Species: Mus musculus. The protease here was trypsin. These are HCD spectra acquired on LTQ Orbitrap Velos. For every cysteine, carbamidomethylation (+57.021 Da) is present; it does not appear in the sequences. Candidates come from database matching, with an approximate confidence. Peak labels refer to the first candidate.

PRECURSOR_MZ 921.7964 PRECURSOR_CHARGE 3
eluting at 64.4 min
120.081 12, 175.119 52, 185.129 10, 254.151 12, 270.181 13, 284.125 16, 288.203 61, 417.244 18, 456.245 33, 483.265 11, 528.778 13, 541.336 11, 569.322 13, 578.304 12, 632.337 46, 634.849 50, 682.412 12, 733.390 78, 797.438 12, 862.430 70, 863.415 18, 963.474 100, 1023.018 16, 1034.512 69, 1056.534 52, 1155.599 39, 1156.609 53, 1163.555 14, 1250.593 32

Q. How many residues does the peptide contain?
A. 26 amino acid residues.

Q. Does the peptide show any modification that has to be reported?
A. No modification to report.

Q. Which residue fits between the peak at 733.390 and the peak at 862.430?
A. The gap comes to 129.040. The residue that fits is glutamate (E), residue mass 129.043.

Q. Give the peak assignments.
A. 175.12 y1 | 288.20 y2 | 417.24 y3 | 632.34 y5 | 733.39 y6 | 862.43 y7 | 963.47 y8 | 1034.51 y9 | 1163.56 y10 | 1250.59 y11 | 270.18 b3 | 456.25 b5 | 569.32 b6 | 682.41 b7 | 797.44 b8 | 1056.53 b10 | 1155.60 b11 | 541.34 a6 | 185.13 int. LA | 1156.61 b11 isotope

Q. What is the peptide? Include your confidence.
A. {"LGVADIIDCVVLASSSEATETSQELR": "very strong"}

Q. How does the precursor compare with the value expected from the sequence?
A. Calculated m/z: 921.7954; error: +1.1 ppm.

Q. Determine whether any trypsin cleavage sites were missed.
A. No.